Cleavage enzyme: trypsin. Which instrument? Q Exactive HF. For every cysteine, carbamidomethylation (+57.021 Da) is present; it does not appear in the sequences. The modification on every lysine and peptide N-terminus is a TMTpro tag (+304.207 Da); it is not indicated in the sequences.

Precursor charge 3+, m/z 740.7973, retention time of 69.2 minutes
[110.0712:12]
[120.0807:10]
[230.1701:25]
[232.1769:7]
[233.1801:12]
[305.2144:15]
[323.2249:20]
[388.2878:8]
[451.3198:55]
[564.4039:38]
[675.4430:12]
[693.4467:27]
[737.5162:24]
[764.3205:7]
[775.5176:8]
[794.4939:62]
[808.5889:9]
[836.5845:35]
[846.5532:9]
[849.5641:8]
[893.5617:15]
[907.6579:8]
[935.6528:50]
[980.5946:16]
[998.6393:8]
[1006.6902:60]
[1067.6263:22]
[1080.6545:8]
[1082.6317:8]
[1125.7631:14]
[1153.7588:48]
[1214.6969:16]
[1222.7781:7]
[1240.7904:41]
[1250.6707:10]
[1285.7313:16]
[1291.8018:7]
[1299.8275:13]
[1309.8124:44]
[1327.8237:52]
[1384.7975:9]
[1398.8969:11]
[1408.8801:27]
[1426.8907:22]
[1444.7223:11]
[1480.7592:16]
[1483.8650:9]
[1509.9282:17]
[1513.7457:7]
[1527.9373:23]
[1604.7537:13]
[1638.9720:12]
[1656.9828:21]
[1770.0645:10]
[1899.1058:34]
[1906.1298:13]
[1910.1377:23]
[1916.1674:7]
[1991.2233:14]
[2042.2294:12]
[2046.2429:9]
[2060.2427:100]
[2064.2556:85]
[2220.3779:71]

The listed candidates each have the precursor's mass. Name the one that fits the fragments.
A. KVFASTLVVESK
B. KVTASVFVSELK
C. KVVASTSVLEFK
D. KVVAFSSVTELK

D - KVVAFSSVTELK.

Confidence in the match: near certain
Ions assigned:
ion	m/z
imm(F)	120.0807
tag ion	305.2144
y_1	451.3198
y_2	564.4039
y_3	693.4467
b_1	737.5162
y_4	794.4939
a_2	808.5889
b_2	836.5845
y_5	893.5617
a_3	907.6579
b_3	935.6528
y_6	980.5946
b_4	1006.6902
y_7	1067.6263
a_5	1125.7631
b_5	1153.7588
y_8	1214.6969
b_6-H2O	1222.7781
b_6	1240.7904
y_9	1285.7313
a_7	1299.8275
b_7-H2O	1309.8124
b_7	1327.8237
y_10	1384.7975
a_8	1398.8969
b_8-H2O	1408.8801
b_8	1426.8907
y_11	1483.8650
b_9-H2O	1509.9282
b_9	1527.9373
b_10-H2O	1638.9720
b_10	1656.9828
b_11	1770.0645
prec	2220.3779